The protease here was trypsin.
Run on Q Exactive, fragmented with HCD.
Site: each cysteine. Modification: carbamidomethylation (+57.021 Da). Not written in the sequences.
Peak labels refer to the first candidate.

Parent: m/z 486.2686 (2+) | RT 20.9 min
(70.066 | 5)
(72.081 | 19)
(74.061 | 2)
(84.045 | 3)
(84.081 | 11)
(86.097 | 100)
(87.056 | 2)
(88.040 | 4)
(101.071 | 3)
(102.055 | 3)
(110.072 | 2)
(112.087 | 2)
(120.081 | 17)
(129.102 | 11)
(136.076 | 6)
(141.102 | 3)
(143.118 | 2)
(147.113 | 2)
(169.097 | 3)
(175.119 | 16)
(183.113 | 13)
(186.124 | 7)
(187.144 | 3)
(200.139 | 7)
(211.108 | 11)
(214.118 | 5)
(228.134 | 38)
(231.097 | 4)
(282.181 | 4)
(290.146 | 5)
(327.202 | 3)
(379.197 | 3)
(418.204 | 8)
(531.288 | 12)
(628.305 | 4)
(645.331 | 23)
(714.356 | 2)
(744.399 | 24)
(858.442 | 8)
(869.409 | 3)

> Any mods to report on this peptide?
None.

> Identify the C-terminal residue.
Residue: arginine (R).

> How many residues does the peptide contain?
It contains 8 residues.

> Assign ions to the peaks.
{"immonium V": 72.08, "immonium Q-NH3": 84.05, "immonium L/I": 86.10, "immonium N": 87.06, "immonium D": 88.04, "immonium Q": 101.07, "immonium R-NH3": 112.09, "y1": 175.12, "int NV-CO": 186.12, "a2": 200.14, "b2-NH3": 211.11, "int NV": 214.12, "b2": 228.13, "y2": 290.15, "b3": 327.20, "y3": 418.20, "y4": 531.29, "y5-NH3": 628.31, "y5": 645.33, "y6": 744.40, "y7": 858.44}

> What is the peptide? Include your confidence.
LNVNLQDR
Conf.: confident

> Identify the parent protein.
3-dehydroquinate synthase (aroB, A3DDJ2, Acetivibrio thermocellus), residues 4 to 11.